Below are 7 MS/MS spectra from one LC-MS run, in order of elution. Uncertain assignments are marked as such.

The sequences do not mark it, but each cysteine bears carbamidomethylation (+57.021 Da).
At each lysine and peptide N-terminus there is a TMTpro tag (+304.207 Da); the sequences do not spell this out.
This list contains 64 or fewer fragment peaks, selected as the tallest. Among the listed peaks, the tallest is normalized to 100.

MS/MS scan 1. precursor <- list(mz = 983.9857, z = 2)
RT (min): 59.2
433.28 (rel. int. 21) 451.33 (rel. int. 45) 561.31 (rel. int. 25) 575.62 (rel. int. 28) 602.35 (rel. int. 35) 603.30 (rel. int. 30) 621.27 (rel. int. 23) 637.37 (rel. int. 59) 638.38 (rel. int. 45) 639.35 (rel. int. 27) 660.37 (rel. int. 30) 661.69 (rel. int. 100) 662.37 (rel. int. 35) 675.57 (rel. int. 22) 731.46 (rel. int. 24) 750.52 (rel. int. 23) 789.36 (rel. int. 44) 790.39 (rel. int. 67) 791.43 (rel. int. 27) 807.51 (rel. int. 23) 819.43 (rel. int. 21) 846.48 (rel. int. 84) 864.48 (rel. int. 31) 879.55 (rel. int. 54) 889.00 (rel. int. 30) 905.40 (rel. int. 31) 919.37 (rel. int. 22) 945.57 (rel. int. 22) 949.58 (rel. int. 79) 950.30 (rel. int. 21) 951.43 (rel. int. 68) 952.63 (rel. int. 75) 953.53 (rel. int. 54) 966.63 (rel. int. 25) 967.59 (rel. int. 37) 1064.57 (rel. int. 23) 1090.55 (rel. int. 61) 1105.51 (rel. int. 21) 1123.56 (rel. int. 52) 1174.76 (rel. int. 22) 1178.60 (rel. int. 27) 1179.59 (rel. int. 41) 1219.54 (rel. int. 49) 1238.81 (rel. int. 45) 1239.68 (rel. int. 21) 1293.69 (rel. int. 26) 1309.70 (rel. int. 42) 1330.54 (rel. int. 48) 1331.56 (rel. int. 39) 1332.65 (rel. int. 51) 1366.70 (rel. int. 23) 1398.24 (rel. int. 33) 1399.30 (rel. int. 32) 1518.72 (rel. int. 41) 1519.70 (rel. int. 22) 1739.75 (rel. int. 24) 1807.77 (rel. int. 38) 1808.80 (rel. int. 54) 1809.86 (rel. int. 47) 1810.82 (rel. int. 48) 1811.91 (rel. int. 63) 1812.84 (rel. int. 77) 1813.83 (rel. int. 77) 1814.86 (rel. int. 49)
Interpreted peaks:
ion	m/z
y4	561.31
y5 +N	675.57
y6 +N	789.36
b5	864.48
b8 +QAN(deam)	1178.60
b5-H2O	846.48
Putative peptide: SVFPEQAN(deam)NNEWAR
Estimated confidence: weak
Competing matches: SVFPEQ(deam)ANNNEWAR [very weak]

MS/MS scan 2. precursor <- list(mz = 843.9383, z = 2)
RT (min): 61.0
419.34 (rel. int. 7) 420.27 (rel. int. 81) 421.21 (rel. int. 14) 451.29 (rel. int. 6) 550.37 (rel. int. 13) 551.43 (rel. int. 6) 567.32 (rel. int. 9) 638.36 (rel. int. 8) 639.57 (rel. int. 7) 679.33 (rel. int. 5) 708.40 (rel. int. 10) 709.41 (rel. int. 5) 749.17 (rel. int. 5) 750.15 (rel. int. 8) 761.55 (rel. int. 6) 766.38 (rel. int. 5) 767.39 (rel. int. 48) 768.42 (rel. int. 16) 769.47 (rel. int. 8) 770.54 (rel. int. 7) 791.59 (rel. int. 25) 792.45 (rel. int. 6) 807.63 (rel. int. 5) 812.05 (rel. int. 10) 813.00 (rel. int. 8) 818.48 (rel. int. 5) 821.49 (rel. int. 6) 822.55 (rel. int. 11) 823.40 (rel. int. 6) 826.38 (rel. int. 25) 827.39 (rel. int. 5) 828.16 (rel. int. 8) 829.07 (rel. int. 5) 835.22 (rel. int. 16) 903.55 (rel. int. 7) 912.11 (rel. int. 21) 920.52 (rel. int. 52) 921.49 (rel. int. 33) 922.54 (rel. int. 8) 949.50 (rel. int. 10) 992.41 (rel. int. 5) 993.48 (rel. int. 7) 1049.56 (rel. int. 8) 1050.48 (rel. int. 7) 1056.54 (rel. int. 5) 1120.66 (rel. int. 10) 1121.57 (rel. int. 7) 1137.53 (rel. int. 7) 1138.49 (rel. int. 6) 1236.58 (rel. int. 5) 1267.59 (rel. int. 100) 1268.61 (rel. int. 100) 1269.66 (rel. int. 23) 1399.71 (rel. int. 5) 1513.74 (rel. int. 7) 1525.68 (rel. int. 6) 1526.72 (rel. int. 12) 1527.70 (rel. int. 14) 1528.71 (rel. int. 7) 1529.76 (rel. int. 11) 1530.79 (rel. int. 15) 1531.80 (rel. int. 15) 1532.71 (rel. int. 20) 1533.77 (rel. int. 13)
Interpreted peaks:
ion	m/z
y3 +YLR	451.29
y4 +V	550.37
y5 +E	679.33
y6 +S	766.38
y8 +PG	920.52
y9 +E	1049.56
y10 +A	1120.66
y11 +F	1267.59
b1 +N(deam)	420.27
b2 +F	567.32
b3 +A	638.36
b4 +E	767.39
b8	1137.53
b9 +V	1236.58
b10 +Y	1399.71
prec-H2O^2	835.22
b1 M+1	421.21
y4 M+1	551.43
b4 M+1	768.42
y10 M+1	1121.57
b8 M+1	1138.49
y11 M+1	1268.61
Putative peptide: N(deam)FAEPGSEVYLR
Estimated confidence: very strong
Competing matches: -
PTMs: deamidation on N1 | Calculated monoisotopic mass: 1685.8585 Da | Share of listed intensity explained: 55% | Order not shown by the fragments: P5-G6, L11-R12

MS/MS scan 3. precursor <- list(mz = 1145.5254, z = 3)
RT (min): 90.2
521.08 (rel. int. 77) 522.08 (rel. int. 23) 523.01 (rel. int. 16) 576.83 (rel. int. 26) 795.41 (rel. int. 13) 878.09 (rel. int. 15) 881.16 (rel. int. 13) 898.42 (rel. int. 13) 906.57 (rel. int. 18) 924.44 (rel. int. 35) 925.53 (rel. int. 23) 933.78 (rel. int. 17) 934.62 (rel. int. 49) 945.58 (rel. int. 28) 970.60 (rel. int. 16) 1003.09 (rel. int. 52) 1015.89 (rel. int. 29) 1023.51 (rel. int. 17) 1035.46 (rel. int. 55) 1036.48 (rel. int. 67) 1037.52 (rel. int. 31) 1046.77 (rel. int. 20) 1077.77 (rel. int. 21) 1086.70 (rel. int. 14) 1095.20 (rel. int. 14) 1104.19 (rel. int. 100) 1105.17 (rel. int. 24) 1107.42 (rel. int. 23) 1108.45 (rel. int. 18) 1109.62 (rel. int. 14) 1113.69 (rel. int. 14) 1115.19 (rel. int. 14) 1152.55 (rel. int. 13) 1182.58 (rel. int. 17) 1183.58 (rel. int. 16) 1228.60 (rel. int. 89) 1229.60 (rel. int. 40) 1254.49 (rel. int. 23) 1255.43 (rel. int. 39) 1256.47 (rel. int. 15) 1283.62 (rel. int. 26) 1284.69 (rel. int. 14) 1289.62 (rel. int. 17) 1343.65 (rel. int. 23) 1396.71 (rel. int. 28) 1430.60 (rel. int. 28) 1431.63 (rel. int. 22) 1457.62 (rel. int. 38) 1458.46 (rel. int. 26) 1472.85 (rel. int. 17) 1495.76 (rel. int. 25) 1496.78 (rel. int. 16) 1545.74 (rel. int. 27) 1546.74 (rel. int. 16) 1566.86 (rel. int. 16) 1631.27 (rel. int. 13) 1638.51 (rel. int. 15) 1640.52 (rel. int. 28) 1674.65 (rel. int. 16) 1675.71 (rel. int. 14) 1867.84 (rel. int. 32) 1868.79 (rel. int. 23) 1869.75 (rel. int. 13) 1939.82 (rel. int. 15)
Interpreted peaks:
ion	m/z
y7	898.42
y10 +GCI	1228.60
y11 +N(deam)	1343.65
y12 +S	1430.60
y13 +D	1545.74
y14 +E	1674.65
y15^2 +H	906.57
y16^2 +G	934.62
y17 +A	1939.82
y17^2	970.60
b4	795.41
b5 +E	924.44
b6 +V	1023.51
b7 +E	1152.55
b7^2	576.83
b8 +M	1283.62
b9 +L	1396.71
b10 +V	1495.76
b11 +A	1566.86
b13^2 +GH	881.16
b14^2 +E	945.58
b15^2 +D	1003.09
b16^2 +S	1046.77
b17^2 +N(deam)	1104.19
b17-H2O^2	1095.20
b5 M+1	925.53
y10 M+1	1229.60
b8 M+1	1284.69
y12 M+1	1431.63
b10 M+1	1496.78
y13 M+1	1546.74
y14 M+1	1675.71
Putative peptide: MTEEEVEMLVAGHEDSN(deam)GCINYEAFVR
Estimated confidence: very strong
Competing matches: -
PTMs: deamidation on N17 | Calculated monoisotopic mass: 3433.5437 Da | Share of listed intensity explained: 52% | Order not shown by the fragments: M1-E4, G18-I20, N21-R27

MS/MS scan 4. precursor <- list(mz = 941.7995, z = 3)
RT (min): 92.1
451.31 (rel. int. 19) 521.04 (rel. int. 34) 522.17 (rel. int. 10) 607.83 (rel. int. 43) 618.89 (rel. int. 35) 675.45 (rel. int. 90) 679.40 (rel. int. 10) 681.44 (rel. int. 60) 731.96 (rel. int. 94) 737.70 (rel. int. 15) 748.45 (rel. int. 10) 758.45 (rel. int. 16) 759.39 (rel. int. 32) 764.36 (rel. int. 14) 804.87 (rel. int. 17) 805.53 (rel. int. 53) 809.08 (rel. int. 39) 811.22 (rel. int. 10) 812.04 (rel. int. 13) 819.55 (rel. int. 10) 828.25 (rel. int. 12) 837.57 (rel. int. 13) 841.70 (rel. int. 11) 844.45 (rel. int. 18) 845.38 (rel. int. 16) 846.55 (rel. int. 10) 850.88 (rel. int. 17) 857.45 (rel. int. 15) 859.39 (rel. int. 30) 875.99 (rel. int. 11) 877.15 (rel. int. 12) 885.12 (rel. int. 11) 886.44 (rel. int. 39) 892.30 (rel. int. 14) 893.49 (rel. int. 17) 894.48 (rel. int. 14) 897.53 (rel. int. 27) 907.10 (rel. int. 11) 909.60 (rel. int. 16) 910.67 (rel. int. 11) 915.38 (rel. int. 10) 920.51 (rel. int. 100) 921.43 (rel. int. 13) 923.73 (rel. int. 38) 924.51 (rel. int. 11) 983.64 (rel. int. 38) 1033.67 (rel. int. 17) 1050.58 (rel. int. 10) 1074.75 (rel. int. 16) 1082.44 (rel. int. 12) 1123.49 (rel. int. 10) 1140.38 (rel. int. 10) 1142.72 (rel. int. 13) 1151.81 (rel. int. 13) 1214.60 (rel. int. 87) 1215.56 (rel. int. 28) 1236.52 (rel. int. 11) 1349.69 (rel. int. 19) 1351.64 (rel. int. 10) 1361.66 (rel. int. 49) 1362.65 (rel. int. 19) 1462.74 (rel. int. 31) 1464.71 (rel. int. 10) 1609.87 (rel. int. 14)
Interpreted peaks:
ion	m/z
y1 +K	451.31
y7	1214.60
y7^2	607.83
y8 +F	1361.66
y8^2	681.44
y11^2 +LII	850.88
b5	764.36
b6 +E	893.49
b8 +DD	1123.49
b9 +L	1236.52
b9^2	618.89
b10 +I	1349.69
b10^2	675.45
b11 +I	1462.74
b11^2	731.96
b12 +F	1609.87
b12^2	805.53
y7 M+1	1215.56
y8 M+1	1362.65
Putative peptide: TSGN(deam)VEDDLIIFPDDCEFK
Estimated confidence: moderate
Competing matches: -

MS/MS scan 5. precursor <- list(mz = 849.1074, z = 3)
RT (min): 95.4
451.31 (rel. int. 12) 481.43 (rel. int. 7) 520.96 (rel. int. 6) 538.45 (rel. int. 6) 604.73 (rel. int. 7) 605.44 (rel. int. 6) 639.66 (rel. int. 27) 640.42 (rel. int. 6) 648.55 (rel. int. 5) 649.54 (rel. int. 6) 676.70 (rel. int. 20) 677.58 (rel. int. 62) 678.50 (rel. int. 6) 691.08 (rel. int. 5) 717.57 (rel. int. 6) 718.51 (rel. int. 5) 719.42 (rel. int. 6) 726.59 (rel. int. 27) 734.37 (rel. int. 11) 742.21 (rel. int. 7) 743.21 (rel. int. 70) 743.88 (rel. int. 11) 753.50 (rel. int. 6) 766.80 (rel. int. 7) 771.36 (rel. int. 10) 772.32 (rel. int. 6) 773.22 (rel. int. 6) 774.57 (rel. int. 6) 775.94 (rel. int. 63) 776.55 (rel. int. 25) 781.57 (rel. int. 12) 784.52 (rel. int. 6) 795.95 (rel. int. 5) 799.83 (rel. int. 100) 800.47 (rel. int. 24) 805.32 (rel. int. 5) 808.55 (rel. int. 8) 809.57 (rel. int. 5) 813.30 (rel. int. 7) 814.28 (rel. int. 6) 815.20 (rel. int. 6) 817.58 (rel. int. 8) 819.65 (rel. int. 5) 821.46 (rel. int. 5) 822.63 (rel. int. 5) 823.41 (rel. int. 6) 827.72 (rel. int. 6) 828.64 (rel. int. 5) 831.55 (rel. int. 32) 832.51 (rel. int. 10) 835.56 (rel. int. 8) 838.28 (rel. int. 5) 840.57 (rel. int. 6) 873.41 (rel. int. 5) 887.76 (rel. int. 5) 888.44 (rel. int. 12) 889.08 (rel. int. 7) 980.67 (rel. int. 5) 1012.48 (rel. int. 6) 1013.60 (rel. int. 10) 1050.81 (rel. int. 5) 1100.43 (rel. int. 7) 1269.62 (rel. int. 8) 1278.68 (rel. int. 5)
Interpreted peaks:
ion	m/z
y7	771.36
b9^2	639.66
b14^2	888.44
b11-H2O^2	743.21
y7 M+1	772.32
Putative peptide: VTEEVVANMPEGLTPDLVQEA
Estimated confidence: weak
Competing matches: -

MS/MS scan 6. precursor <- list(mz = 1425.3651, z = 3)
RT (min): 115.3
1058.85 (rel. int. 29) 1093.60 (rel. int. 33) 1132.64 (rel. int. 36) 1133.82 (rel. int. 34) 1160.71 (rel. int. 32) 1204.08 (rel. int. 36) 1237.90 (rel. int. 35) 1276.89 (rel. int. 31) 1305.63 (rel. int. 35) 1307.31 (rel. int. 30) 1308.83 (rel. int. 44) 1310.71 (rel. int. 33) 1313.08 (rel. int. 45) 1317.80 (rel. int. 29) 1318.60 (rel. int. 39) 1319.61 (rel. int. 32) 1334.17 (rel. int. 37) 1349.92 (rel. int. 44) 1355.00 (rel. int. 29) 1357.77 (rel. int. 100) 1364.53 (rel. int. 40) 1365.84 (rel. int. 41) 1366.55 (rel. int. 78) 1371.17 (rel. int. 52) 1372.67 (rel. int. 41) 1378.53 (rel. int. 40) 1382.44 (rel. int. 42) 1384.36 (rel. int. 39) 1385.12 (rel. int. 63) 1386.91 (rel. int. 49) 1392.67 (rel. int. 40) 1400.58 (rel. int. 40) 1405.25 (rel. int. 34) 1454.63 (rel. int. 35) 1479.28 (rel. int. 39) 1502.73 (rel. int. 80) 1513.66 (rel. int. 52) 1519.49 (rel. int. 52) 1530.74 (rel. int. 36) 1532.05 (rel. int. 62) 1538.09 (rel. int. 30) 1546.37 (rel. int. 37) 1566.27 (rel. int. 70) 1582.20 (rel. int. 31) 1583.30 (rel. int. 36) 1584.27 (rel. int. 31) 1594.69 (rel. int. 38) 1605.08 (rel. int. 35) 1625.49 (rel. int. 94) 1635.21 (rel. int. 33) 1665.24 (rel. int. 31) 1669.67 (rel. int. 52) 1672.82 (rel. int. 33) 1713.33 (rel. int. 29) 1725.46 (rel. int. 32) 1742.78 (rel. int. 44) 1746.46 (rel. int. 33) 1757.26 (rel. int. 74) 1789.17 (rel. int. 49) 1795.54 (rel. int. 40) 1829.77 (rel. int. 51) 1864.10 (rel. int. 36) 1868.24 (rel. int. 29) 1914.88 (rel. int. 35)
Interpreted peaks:
ion	m/z
y11	1502.73
y27^2	1532.05
b6	1310.71
b12	1864.10
b30^2	1868.24
Putative peptide: DIPFKTQGSHGSQGADFSGDESEESSTQDTSK isolated at M+2
Estimated confidence: very weak
Competing matches: PSSRAASPTRSSSSASQSNHSCTSM(ox)PSSPATPASGTK [very weak]; GQPGNAYDGAGQPSAAYLSM(ox)SQGAVANANSTPPPYERTR isolated at M+2 [very weak]

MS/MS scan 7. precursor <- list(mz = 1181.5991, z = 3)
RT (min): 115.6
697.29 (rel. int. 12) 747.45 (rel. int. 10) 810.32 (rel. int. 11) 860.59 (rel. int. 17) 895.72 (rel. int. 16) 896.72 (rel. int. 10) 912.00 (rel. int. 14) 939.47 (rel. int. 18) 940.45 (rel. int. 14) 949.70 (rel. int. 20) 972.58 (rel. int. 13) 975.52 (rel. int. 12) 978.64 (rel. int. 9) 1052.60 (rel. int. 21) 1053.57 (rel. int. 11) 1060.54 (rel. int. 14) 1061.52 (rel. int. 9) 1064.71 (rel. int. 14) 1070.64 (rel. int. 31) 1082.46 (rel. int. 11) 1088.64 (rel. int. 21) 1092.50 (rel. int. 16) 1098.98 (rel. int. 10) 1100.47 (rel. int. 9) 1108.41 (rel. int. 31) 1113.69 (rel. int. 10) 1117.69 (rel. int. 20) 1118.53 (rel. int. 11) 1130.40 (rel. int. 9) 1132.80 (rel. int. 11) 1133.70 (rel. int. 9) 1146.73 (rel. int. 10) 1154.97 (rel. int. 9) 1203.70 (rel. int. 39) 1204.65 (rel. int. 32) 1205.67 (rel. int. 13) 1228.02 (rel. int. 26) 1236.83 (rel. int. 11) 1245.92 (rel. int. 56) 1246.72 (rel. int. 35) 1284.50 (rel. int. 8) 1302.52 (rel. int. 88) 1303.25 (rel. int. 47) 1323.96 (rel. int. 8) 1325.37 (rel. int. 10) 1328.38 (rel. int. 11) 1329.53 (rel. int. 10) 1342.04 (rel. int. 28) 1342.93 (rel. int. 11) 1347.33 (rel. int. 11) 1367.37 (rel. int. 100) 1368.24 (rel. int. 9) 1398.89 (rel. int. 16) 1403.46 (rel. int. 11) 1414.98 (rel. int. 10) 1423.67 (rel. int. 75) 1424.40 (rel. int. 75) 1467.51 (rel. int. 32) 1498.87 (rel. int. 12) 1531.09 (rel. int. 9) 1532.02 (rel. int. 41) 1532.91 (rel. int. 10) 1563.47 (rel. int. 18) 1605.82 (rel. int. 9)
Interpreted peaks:
ion	m/z
y6	697.29
y7 +L	810.32
y8 +E	939.47
y9 +L	1052.60
y20^2	1284.50
y21^2 +D	1342.04
b4	747.45
b5 +I	860.59
b6 +D	975.52
b7 +L	1088.64
b8 +D	1203.70
b11^2 +PGK	895.72
b15^2	1132.80
b17^2 +LL	1245.92
b18^2 +L	1302.52
b20^2 +EL	1423.67
b7-H2O	1070.64
b17-H2O^2	1236.83
y9 M+1	1053.57
b8 M+1	1204.65
Putative peptide: LEAEIDLDPGKDEDDLLLELSEM(ox)IDS isolated at M+1
Estimated confidence: strong
Competing matches: -
PTMs: oxidation on M23 | Calculated monoisotopic mass: 3540.7778 Da | Share of listed intensity explained: 40% | Order not shown by the fragments: L1-E4, P9-K11, D12-D15, S21-S26

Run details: Derived from Homo sapiens. Conditions of this sample: material: retina (macular punch inferior to fovea); mixed in multiplex: post-mortem interval 12 h and 18 h, 7 donors; fraction: high pH fraction 20% acetonitrile. Proteolysis: trypsin. The spectra come from Orbitrap Eclipse, and fragmentation was by CID. Fragment masses are of low resolution, good to about 0.5 m/z.